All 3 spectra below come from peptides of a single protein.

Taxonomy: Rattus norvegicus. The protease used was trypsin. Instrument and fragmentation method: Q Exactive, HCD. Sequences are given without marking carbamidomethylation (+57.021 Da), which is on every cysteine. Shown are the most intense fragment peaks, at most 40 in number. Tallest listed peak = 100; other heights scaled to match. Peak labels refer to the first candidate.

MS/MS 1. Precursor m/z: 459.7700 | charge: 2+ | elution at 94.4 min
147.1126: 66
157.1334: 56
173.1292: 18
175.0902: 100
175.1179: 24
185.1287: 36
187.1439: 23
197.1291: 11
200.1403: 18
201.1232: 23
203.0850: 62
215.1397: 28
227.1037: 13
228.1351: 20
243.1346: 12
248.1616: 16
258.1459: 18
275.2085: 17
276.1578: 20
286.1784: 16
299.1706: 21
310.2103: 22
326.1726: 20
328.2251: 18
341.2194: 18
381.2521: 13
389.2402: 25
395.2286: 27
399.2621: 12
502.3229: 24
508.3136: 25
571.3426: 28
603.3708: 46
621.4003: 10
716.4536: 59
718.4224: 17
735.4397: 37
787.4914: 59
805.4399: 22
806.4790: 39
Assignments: 147.1126 is y1 +K | 276.1578 is y2 +E | 389.2402 is y3 +L | 502.3229 is y4 +L | 603.3708 is y5 +T | 716.4536 is y6 +I | 787.4914 is y7 +A | 203.0850 is b2 +MA | 258.1459 is y2-H2O | 175.0902 is a2 | 187.1439 is IT-CO internal | 197.1291 is IT-H2O internal | 215.1397 is IT internal | 243.1346 is LE internal | 286.1784 is AIT internal | 310.2103 is ITL-H2O internal | 328.2251 is ITL internal | 399.2621 is AITL internal
Interpretation: MAITLLEK - firm, 99%
Apparently also in the isolation window: LANILFTK, charge 2, m/z 460.28; its peaks: 185.1287 is b2 | 248.1616 is y2 | 299.1706 is b3 | 395.2286 is y3 | 508.3136 is y4 | 621.4003 is y5 | 735.4397 is y6 | 806.4790 is y7

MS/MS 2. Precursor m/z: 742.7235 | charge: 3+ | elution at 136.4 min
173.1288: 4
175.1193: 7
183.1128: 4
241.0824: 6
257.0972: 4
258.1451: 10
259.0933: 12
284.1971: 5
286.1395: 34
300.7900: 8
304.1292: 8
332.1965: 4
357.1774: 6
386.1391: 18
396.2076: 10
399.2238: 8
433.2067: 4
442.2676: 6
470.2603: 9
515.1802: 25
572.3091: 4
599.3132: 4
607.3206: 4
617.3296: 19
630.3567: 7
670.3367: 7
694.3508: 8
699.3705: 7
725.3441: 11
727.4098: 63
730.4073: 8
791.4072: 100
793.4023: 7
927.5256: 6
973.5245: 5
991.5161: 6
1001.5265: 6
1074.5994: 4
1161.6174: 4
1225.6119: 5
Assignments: 175.1193 is y1 +R | 607.3206 is y5 | 694.3508 is y6 +S | 791.4072 is y7 +P | 396.2076 is y7 2+ | 991.5161 is y9 +SI | 1225.6119 is y11 +SF | 286.1395 is b3 +DGI | 399.2238 is b4 +L | 470.2603 is b5 +A | 617.3296 is b6 +F | 730.4073 is b7 +I | 1001.5265 is b10 +GDV | 630.3567 is y6-CH4SO | 727.4098 is y7-CH4SO | 927.5256 is y9-CH4SO | 973.5245 is y9-H2O | 1074.5994 is y10-CH4SO | 1161.6174 is y11-CH4SO | 599.3132 is b6-H2O | 258.1451 is a3 | 442.2676 is a5 | 284.1971 is GIL internal | 332.1965 is LAF internal | 433.2067 is FIGD internal
Interpretation: DGILAFIGDVSFSIPSVM(ox)VSR - firm, 99%

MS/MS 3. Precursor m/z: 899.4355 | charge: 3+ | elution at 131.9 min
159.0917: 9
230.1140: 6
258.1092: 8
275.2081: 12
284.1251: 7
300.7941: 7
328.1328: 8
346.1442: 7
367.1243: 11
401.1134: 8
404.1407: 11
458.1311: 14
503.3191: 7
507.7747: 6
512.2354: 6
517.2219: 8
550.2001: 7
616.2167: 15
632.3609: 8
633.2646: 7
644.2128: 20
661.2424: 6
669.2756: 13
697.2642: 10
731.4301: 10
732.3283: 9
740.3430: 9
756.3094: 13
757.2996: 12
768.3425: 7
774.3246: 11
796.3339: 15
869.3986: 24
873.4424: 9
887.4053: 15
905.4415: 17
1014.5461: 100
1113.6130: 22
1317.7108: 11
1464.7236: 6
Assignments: 275.2081 is y2 +KK | 503.3191 is y4 +LD | 632.3609 is y5 +E | 731.4301 is y6 +V | 1014.5461 is y9 +PAD | 507.7747 is y9 2+ | 1113.6130 is y10 +V | 1317.7108 is y12 +GF | 905.4415 is y16 2+ | 258.1092 is b2 +QE | 661.2424 is b5 +CGW | 774.3246 is b6 +L | 887.4053 is b7 +L | 873.4424 is y16-CH4SO 2+ | 401.1134 is b3-NH3 | 458.1311 is b4-NH3 | 644.2128 is b5-NH3 | 756.3094 is b6-H2O | 757.2996 is b6-NH3 | 869.3986 is b7-H2O | 230.1140 is a2 | 284.1251 is PAD internal | 328.1328 is PTM(ox)-H2O internal | 346.1442 is PTM(ox) internal | 404.1407 is CGW internal | 512.2354 is PADVE internal | 517.2219 is CGWL internal | 550.2001 is PTM(ox)M(ox)G internal | 697.2642 is PTM(ox)M(ox)GF internal | 159.0917 is Imm-W
Interpretation: QECGWLLPTM(ox)M(ox)GFVPADVELDKK - firm, 99%

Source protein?
Liver carboxylesterase 1F (Ces1f, Q64573).

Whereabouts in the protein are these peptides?
QECGWLLPTMMGFVPADVELDKK (352-374), MAITLLEK (375-382), DGILAFIGDVSFSIPSVMVSR (413-433).

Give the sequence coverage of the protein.
52 of its 561 residues (9%).